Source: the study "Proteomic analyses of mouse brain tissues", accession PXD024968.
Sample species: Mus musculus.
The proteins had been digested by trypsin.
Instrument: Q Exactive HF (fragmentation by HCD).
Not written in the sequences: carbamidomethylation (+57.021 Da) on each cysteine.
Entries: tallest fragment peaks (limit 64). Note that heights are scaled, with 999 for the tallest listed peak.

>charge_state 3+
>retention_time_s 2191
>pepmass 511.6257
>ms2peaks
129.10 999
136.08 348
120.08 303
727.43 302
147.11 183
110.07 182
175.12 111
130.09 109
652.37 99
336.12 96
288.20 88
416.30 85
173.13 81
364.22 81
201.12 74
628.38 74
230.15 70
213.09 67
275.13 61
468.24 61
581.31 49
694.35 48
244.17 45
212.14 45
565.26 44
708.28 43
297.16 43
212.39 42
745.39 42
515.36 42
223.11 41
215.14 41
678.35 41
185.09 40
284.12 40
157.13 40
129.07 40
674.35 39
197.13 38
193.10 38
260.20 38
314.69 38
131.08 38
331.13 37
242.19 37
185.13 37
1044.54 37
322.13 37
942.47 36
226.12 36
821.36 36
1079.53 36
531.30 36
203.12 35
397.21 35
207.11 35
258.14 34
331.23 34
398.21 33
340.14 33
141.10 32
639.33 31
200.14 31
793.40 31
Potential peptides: {"TKGYDLKPDAIAIK": "99%"}
Modifications: none | Molecular formula: C70H117N17O21 | Share of listed intensity explained: 51% | Cleavages seen: 8 of 13 | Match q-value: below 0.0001 | Taxon: Mus musculus | Residues the ladder does not order: T1-K2, G3-D5, P8-D9, A10-I11
Peak identities:
| m/z | ion |
|---|---|
| 129.10 | y1-H2O |
| 130.09 | y1-NH3 |
| 136.08 | imm(Y) |
| 147.11 | y1 |
| 212.14 | b2-H2O |
| 230.15 | b2 |
| 242.19 | y2-H2O |
| 260.20 | y2 |
| 284.12 | int. PDA |
| 331.23 | y3 |
| 336.12 | int. GYD |
| 364.22 | y7++ |
| 515.36 | y5 |
| 565.26 | b5 |
| 652.37 | y12++ |
| 678.35 | b6 |
| 727.43 | y7 |